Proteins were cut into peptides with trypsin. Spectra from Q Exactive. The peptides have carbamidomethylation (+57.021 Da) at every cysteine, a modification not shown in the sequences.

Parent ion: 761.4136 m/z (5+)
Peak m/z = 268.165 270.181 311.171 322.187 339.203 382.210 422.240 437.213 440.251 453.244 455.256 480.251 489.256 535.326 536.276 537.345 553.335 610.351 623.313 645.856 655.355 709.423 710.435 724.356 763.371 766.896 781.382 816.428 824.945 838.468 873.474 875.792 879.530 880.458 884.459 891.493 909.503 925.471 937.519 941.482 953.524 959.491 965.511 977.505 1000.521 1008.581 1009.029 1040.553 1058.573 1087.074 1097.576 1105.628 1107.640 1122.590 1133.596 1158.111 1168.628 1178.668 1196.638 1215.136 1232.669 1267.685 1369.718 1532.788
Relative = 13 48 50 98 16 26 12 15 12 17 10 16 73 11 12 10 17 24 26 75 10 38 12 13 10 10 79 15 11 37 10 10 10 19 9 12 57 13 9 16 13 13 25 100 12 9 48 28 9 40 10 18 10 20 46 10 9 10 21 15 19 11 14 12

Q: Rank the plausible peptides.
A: GLVPGLATLGVEAPVNAAGVSGQIVYHVGVPVGTSVDFR
Assignment confidence: firm

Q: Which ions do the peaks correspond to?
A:
| m/z | ion |
|---|---|
| 977.505 | y9 |
| 322.187 | y2 |
| 781.382 | y7 |
| 489.256 | y9^2 |
| 311.171 | internal PVN |
| 270.181 | b3 |
| 1009.029 | y19^2 |
| 1133.596 | y11 |
| 1087.074 | y21^2 |
| 709.423 | b8 |
| 382.210 | internal APVN |
| 623.313 | y5 |
| 965.511 | y18^2 |
| 1122.590 | y22^2 |
| 880.458 | y8 |
| 1232.669 | y12 |
| 453.244 | internal PVNAA |
| 553.335 | internal PGLATL |
| 480.251 | y9-H2O^2 |
| 339.203 | internal PGLA |
| 1215.136 | y24^2 |
| 816.428 | y15^2 |
| 437.213 | y3 |
| 1369.718 | y13 |
| 268.165 | internal PGL |
| 724.356 | y6 |
| 959.491 | y9-H2O |
| 536.276 | y4 |
| 440.251 | internal PGLAT |
| 1532.788 | y14 |
| 1000.521 | y19-NH3^2 |
| 875.792 | y26^3 |
| 1178.668 | b13 |
| 879.530 | b10 |
| 1158.111 | y23^2 |
| 537.345 | b6 |
| 763.371 | y7-H2O |
| 766.896 | y14^2 |
| 1107.640 | b12 |
| 1058.573 | y20^2 |

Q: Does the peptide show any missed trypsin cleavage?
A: Count: 0.

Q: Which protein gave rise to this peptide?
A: DUF1302 domain-containing protein (MXAN_2659, Q1D8Z5), residues 233 to 271.

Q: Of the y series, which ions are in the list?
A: y2, y3, y4, y5, y6, y7, y8, y9, y11, y12, y13, y14, y15, y18, y19, y20, y21, y22, y23, y24 and y26.

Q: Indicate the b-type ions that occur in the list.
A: b3, b6, b8, b10, b12 and b13.